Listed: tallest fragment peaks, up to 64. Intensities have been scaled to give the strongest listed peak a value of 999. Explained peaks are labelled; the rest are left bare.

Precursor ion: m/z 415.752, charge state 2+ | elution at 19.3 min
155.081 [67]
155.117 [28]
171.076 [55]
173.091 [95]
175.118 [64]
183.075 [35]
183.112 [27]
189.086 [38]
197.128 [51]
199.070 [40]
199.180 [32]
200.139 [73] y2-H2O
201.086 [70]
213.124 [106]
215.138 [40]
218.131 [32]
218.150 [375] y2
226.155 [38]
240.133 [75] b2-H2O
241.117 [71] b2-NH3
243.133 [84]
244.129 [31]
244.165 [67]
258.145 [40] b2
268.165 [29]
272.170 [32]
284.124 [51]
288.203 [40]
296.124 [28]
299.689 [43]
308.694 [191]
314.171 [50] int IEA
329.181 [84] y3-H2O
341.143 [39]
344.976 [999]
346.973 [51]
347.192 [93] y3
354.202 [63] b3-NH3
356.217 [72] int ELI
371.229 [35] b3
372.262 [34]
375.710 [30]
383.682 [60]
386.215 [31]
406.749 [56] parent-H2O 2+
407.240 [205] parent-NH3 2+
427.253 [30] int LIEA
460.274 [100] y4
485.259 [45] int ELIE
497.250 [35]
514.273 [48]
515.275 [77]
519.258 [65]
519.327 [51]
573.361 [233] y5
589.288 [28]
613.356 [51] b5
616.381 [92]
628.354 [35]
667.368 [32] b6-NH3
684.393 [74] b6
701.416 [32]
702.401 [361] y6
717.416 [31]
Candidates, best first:
* KELIEAK | secure
Modifications: none
Formula: C37H67N9O12
Bond coverage: 6 of 6
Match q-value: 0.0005
Source protein: Chaperone protein DnaK (dnaK, O67118)
Neutral mass: 829.489 Da

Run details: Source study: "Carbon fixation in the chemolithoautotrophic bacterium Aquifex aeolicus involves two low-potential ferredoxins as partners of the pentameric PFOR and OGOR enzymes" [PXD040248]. The sample comes from Aquifex aeolicus. The sample: strain: VF5; material: cells; medium: SME mineral medium with thiosulfate under H2/CO2; time: late exponential phase; extract: total protein extract (5% SDS), S-Trap digestion. Proteolysis: trypsin. The measurements used Q Exactive as the mass spectrometer and HCD for fragmentation.